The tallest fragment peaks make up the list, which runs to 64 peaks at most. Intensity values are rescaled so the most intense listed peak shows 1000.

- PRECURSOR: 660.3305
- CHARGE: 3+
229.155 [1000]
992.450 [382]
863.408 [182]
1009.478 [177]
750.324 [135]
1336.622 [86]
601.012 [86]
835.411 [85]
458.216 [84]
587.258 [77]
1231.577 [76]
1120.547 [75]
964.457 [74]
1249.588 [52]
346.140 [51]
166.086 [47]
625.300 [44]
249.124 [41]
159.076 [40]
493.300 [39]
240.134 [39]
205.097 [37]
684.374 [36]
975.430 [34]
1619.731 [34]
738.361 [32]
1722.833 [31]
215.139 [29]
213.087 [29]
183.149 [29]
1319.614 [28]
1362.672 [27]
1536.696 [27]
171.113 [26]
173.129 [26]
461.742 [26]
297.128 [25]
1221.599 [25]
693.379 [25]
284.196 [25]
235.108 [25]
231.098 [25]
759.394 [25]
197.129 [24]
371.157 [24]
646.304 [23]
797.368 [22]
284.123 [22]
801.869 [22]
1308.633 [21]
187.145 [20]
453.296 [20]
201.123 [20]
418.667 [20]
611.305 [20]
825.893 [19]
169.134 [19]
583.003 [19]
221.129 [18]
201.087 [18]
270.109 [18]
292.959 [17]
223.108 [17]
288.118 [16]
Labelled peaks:
229.155  y2 +PL
458.216  b3 +RWD
587.258  b4 +E
750.324  b5 +Y
863.408  b6 +L
992.450  b7 +E
1120.547  b8 +K
1249.588  b9 +E
625.300  b9^2
1336.622  b10 +S
1536.696  b12 +AE
975.430  b7-NH3
1231.577  b9-H2O
1619.731  b13-H2O
835.411  a6
964.457  a7
1221.599  a9
1308.633  a10
159.076  int. SA
187.145  int. TL-CO
197.129  int. TL-H2O
201.087  int. AE
213.087  int. ET-H2O
215.139  int. TL
231.098  int. ET
270.109  int. ESA-H2O
288.118  int. ESA
Candidates, best first:
1. RWDEYLEKESAETLPL, probability 99%
Modifications: none; Chemical formula: C89H135N21O30; Calculated monoisotopic mass: 1977.9684 Da; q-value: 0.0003; Protein match: Protein lin-61 (lin-61, B2D6M2); Position in protein: 509-524; Organism: Caenorhabditis elegans; Residues whose order the peaks leave open: R1-D3, A11-E12, T13-L14, P15-L16

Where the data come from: The sample comes from Caenorhabditis elegans. The sample: strain: syp-4::ha(ie29); gfp::cosa-1(meIs8); genotype: HA-tagged SYP-4, GFP-tagged COSA-1; material: meiotic nuclei from germline; time: young adult (48 hours after L1); medium: peptone-enriched nematode growth medium with E. coli OP50; treatment: bait: anti-HA antibody (SYP-4::HA); extract: anti-HA immunoprecipitation, in-gel digestion. The digestion used chymotrypsin.